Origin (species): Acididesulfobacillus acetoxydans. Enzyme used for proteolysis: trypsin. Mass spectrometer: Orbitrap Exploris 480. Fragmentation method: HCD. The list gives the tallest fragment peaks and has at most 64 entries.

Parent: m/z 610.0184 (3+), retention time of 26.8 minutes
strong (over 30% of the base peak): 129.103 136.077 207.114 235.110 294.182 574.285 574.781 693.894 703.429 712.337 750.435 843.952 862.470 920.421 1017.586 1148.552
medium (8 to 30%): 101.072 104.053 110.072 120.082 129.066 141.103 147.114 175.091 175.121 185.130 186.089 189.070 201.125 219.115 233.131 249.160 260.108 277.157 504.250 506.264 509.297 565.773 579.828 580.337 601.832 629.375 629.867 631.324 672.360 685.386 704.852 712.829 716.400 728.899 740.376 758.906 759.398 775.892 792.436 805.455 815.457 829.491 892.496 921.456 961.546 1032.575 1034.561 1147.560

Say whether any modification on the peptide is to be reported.
No, none to report.

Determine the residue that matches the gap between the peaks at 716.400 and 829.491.
The peaks are 113.091 apart, matching leucine or isoleucine (L/I) with residue mass 113.084.

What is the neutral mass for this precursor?
1827.033 Da, which is the difference m/z − 1.00728 multiplied by 3.

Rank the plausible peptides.
VTQLEVSGGKIGSLLNGR
Confidence: 99%
Other possibilities: none

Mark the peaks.
imm Q = 101.07, y1 = 175.12, b2 = 201.13, y12(2+) = 579.83, y13(2+) = 629.38, b14(2+) = 685.39, y14(2+) = 693.89, y7 = 716.40, b7-NH3 = 740.38, y15(2+) = 750.44, y16-H2O(2+) = 805.46, y8 = 829.49
Probably co-isolated: GMAVGPYADLVK (2+, m/z 610.82): y1 = 147.11, b2 = 189.07, b3 = 260.11, y8 = 862.47, y9 = 961.55, y10 = 1032.58